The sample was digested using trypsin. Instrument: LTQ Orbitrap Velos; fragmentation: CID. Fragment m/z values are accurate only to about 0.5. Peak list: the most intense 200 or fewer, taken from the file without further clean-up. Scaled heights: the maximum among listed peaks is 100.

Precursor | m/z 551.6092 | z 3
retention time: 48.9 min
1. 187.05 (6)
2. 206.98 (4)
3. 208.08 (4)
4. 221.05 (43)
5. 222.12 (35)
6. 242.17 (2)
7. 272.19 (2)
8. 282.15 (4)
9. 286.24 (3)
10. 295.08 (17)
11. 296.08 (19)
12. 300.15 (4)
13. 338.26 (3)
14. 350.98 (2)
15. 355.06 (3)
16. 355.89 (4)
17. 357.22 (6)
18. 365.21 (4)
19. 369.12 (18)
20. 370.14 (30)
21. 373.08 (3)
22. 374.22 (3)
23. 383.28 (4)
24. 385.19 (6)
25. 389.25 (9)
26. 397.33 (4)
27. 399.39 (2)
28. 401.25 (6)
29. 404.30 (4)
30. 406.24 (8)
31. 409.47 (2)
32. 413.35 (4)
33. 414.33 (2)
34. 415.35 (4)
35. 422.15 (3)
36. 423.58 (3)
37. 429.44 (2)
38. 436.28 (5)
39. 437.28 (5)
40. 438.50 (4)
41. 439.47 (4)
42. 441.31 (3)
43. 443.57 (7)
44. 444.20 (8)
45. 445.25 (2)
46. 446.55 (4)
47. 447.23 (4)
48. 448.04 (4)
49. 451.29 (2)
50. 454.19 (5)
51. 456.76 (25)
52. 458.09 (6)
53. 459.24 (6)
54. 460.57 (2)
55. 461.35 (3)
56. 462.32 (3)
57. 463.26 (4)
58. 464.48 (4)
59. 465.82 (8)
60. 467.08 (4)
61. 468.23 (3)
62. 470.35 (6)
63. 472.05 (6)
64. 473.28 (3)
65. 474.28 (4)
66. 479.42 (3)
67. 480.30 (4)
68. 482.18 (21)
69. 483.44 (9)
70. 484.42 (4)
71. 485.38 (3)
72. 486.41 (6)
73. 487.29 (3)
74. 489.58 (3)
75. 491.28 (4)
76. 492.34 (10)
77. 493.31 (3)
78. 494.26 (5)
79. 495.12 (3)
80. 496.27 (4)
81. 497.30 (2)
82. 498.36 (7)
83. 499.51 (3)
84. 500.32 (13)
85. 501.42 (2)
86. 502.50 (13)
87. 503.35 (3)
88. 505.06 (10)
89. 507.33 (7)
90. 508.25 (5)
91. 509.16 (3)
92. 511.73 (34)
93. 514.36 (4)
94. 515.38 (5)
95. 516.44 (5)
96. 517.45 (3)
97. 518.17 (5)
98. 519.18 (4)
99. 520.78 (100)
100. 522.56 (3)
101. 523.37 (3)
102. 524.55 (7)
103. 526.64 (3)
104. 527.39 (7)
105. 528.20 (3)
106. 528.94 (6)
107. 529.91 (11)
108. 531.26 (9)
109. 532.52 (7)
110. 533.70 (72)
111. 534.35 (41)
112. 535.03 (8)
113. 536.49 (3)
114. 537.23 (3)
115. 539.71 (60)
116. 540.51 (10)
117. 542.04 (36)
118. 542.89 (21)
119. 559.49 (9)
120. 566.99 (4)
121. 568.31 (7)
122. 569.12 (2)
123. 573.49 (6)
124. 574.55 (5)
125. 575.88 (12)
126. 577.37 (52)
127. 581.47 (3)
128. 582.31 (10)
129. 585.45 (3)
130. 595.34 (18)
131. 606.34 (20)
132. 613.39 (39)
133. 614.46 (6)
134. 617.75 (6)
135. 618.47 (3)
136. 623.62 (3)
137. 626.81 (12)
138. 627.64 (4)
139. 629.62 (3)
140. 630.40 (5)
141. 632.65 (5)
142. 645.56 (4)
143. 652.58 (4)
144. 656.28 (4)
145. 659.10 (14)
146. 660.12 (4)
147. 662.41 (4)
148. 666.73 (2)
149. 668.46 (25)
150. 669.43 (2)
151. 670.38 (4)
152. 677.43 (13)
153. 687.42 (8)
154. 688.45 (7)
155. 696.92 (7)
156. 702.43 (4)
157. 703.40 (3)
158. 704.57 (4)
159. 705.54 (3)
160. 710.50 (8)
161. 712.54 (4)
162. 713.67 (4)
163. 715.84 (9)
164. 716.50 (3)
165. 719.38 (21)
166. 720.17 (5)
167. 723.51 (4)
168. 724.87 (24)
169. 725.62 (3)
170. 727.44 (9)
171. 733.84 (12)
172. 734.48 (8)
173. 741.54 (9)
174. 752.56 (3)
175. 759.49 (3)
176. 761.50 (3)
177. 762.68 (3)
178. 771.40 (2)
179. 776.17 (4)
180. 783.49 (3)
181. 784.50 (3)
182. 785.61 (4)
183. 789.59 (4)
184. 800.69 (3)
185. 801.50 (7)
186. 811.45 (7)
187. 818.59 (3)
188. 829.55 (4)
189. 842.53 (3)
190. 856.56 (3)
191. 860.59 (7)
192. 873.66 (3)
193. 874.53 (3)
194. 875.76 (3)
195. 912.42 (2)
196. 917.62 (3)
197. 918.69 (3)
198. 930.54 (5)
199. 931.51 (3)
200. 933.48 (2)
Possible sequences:
1) GELTVIGATTQDEYR | 99%
Bond coverage: 9 of 14
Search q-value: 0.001
Measured neutral mass: 1651.806 Da
Fragment matches:
- 187.05: b2
- 300.15: b3
- 456.76: y7++
- 482.18: b5-H2O
- 492.34: y8++
- 500.32: b5
- 501.42: b5 isotope
- 520.78: y9++
- 577.37: y10++
- 582.31: y4
- 595.34: b6-H2O
- 613.39: b6
- 614.46: b6 isotope
- 626.81: y11++
- 670.38: b7
- 677.43: y12++
- 710.50: y5
- 733.84: y13++
- 741.54: b8
- 912.42: y7